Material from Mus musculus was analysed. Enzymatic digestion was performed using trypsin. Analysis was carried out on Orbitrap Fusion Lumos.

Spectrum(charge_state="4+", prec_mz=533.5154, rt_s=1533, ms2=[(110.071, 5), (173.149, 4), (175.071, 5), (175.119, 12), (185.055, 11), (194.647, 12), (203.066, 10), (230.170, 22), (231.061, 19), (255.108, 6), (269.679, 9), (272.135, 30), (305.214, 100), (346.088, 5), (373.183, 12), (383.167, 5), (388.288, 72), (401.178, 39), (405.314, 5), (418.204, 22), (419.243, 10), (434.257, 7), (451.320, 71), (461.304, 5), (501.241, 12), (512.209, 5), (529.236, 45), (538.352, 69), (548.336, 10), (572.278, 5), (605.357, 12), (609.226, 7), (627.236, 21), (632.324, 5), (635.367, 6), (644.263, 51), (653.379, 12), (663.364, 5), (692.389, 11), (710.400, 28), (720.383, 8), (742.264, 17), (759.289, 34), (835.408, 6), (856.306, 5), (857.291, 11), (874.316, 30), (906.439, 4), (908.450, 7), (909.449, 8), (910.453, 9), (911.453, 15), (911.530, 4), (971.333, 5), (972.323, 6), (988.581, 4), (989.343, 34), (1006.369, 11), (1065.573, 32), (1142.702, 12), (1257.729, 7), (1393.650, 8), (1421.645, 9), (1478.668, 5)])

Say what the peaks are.
y1 +K[+304.2071] at 451.320 | y2 +S at 538.352 | y2^2+ at 269.679 | y3 +D at 653.379 | y4 +G at 710.400 | y5 +K[+304.2071] at 1142.702 | y6 +D at 1257.729 | b2 +RD at 272.135 | b3 +E at 401.178 | b4 +Q at 529.236 | b5 +D at 644.263 | b6 +D at 759.289 | b7 +D at 874.316 | b8 +D at 989.343 | b9 +K[+304.2071] at 1421.645 | b10 +G at 1478.668 | y3-H2O at 635.367 | y4-H2O at 692.389 | b2-NH3 at 255.108 | b3-H2O at 383.167 | b4-NH3 at 512.209 | b5-NH3 at 627.236 | b6-NH3 at 742.264 | b7-H2O at 856.306 | b7-NH3 at 857.291 | b8-H2O at 971.333 | b8-NH3 at 972.323 | a3 at 373.183 | a4 at 501.241 | a9 at 1393.650 | internal-DS-CO at 175.071 | internal-DS-H2O at 185.055 | internal-DS at 203.066 | internal-DD at 231.061 | internal-DDD at 346.088 | internal-DK[+304.2071] at 548.336 | internal-DK[+304.2071]G at 605.357 | internal-DDK[+304.2071] at 663.364 | internal-DDK[+304.2071]G at 720.383 | whole tag at 305.214

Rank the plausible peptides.
  RDEQDDDDK[+304.2071]GDSK[+304.2071]	secure